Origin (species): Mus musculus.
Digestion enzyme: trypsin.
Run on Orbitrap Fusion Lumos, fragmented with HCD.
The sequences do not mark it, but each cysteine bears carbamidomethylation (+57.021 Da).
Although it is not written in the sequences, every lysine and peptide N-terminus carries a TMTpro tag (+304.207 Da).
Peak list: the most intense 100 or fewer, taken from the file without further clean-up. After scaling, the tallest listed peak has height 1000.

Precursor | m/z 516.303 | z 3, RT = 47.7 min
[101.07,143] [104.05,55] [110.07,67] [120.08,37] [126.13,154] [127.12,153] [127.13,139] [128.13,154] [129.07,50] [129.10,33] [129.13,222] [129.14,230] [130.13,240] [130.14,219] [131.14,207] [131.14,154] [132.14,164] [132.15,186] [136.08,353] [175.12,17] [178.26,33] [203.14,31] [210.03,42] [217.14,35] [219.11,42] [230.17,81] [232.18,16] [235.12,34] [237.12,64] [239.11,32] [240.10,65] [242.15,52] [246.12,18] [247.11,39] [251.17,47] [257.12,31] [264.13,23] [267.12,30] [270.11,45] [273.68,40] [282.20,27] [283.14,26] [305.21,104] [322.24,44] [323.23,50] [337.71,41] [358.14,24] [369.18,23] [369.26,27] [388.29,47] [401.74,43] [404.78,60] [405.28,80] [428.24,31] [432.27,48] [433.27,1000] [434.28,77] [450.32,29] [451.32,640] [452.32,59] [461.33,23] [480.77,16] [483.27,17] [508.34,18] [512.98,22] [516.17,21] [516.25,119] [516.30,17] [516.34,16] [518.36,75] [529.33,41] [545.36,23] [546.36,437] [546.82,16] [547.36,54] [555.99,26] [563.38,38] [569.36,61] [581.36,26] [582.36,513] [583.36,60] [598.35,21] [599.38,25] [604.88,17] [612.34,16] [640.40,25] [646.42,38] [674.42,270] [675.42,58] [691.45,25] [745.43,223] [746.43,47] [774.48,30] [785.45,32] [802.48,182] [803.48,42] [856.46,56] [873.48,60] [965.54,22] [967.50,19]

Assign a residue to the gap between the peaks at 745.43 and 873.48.
Observed difference: 128.05. Matching residue: glutamine (Q). Residue mass: 128.06.

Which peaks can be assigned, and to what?
451.32 is y1 +K, 582.36 is y2 +M, 745.43 is y3 +Y, 873.48 is y4 +Q, 433.27 is b1 +Q, 546.36 is b2 +I, 674.42 is b3 +Q, 802.48 is b4 +Q, 965.54 is b5 +Y, 856.46 is y4-NH3, 529.33 is b2-NH3, 785.45 is b4-NH3, 405.28 is a1, 518.36 is a2, 646.42 is a3, 774.48 is a4, 516.30 is parent^3+, 242.15 is int IQ, 257.12 is int QQ, 101.07 is Imm-Q, 104.05 is Imm-M, 136.08 is Imm-Y, 305.21 is cleaved tag, 126.13 is reporter, 127.12 is reporter, 127.13 is reporter, 128.13 is reporter, 129.13 is reporter, 129.14 is reporter, 130.13 is reporter, 130.14 is reporter, 131.14 is reporter, 131.14 is reporter, 132.14 is reporter, 132.15 is reporter, 434.28 is b1 M+1, 452.32 is y1 M+1, 547.36 is b2 M+1, 583.36 is y2 M+1, 675.42 is b3 M+1, 746.43 is y3 M+1, 803.48 is b4 M+1

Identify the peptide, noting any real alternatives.
QIQQYMK
How sure: 99%

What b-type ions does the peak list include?
b1, b2, b3, b4 and b5.

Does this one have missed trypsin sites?
None present.

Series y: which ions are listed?
y1, y2, y3 and y4.

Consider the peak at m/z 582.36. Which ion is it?
m/z 582.36 represents y2, namely the last 2 residues (MK), charge 1+.